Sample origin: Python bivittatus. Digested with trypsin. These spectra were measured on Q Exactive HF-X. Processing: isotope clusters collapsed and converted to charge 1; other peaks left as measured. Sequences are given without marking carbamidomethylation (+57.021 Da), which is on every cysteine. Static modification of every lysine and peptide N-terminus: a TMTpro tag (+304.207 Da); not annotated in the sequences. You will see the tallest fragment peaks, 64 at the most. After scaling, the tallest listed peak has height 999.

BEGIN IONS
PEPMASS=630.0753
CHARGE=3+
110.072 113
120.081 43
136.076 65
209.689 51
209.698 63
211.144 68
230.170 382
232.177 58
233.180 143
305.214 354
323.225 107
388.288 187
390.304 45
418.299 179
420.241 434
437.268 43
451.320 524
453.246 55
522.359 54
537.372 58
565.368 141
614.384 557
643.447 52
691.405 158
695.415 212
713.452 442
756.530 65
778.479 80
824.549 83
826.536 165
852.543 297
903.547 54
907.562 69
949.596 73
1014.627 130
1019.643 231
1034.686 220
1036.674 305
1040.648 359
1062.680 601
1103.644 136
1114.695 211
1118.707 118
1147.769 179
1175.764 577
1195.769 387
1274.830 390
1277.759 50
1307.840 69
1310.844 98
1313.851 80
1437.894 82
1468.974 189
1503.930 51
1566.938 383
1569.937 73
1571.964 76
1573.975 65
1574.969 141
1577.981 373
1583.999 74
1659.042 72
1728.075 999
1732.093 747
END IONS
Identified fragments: 451.32 y1; 614.38 y2; 713.45 y3; 826.54 y4; 1036.67 y6; 1468.97 y7; 420.24 b1; 852.54 b2; 949.60 b3; 1062.68 b4; 1175.76 b5; 1274.83 b6; 1437.89 b7; 1019.64 y6-NH3; 824.55 a2; 1034.69 a4; 1147.77 a5; 643.45 internal-KPL; 756.53 internal-KPLI; 136.08 immonium Y; 305.21 whole tag
Call: DKPLIVYK
Reliability: 99%
Molecular formula: C71[13C]21H153N13[15N]6O21 | Theoretical neutral mass: 1887.2015 Da | Bond coverage: 7 of 7 | Stretches of unproven order: none